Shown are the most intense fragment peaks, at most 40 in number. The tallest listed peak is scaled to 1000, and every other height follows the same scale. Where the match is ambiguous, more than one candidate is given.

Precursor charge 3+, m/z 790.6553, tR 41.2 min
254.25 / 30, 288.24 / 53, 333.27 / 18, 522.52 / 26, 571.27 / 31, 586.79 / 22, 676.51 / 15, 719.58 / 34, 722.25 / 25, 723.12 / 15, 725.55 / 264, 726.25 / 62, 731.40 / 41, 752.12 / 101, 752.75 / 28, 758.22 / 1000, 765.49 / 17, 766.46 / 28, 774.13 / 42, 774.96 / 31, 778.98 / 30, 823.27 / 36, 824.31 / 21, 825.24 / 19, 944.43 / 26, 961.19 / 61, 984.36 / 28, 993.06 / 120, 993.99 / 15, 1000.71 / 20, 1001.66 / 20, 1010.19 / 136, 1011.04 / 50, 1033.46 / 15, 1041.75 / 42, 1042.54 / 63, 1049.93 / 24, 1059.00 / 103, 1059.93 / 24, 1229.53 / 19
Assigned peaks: no ion series assigned
Peptide matches: unknown
Precursor neutral mass: 2368.944 Da

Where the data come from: Derived from Mus musculus. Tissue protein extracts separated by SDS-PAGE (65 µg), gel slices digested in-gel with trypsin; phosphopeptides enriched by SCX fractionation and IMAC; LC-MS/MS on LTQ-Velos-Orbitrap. Recorded for this sample: run type: fraction series; material: testis; extract: phosphopeptides, SCX-IMAC enrichment; fraction: 10. Enzymatic digestion was performed using trypsin. These are CID spectra. Expect fragment mass errors of up to 0.5 m/z.